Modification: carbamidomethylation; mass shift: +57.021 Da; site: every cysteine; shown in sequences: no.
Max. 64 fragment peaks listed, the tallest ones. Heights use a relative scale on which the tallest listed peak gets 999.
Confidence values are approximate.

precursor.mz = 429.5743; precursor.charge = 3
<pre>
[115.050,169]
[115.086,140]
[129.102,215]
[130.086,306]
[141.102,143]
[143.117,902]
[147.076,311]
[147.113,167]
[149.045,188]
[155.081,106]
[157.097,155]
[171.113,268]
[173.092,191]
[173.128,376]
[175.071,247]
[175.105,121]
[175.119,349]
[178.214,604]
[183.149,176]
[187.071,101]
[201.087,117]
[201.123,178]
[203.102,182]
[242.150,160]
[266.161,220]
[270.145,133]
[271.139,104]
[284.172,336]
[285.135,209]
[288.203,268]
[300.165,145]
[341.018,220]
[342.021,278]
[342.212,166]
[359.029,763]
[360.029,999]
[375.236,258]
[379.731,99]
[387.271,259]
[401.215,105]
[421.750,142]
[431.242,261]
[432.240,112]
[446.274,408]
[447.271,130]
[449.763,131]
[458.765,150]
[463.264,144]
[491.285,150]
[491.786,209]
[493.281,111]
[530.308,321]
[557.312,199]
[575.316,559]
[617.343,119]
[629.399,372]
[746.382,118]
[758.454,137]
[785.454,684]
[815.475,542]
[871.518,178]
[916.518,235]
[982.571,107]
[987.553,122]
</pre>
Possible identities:
* AVEATGEK[GG]VLR (99%)
Mods: a diglycine remnant of ubiquitin on K8; Elemental formula: C54H95N17O19; Calculated monoisotopic mass: 1285.6990 Da; Precursor error: +1.6 ppm; Bond coverage: 9 of 10; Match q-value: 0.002; Precursor neutral mass: 1285.701 Da; Order taken from the database: A1-V2
Peaks accounted for: a2+ 143.117, b2+ 171.113, y1+ 175.119, y2+ 288.203, y5++ 379.731, y3+ 387.271, y7-H2O++ 449.763, y7++ 458.765, y4+ 629.399, y5+ 758.454, y6+ 815.475, y7+ 916.518, y8+ 987.553

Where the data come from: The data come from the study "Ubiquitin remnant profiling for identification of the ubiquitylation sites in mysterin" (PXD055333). The sample was sourced from Homo sapiens. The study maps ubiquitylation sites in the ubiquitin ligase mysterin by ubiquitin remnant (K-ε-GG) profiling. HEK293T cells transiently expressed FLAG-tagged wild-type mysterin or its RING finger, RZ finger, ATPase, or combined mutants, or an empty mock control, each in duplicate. Sample conditions: strain: HEK293T; material: cells; extract: K-ε-GG ubiquitin remnant peptide enrichment. Enzyme: trypsin. Recorded with HCD fragmentation (instrument: Orbitrap Fusion Lumos).